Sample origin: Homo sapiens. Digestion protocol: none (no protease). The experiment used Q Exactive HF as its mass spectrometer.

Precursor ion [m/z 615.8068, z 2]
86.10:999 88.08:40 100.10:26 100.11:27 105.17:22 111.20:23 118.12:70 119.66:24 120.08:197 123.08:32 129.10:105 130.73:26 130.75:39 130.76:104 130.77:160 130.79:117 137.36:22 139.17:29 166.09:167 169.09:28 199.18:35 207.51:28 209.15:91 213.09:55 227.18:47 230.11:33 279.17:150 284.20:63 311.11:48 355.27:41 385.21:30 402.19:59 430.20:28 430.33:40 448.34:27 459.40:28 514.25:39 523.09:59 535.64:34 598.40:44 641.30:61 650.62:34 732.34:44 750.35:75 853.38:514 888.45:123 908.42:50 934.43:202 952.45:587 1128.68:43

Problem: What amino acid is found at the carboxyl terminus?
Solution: Phenylalanine, F.

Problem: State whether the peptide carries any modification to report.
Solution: Yes. What should be reported: oxidation on M1.

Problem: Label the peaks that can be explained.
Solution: 166.09 = y1; 279.17 = y2; 311.11 = b2; 641.30 = b5; 853.38 = b7; 952.45 = b8; 888.45 = b8-CH4SO; 934.43 = b8-H2O; 213.09 = internal PD; 86.10 = imm. L/I; 120.08 = imm. F

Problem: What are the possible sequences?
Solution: {"M(ox)YKTTPDVIF": 0.99}

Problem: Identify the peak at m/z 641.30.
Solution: It is b5 at m/z 641.30: the first 5 residues (MYKTT), charge 1+.

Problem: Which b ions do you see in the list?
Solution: b2, b5, b7 and b8.

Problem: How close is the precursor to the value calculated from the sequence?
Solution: The error is -0.9 ppm, given a calculated m/z of 615.8074.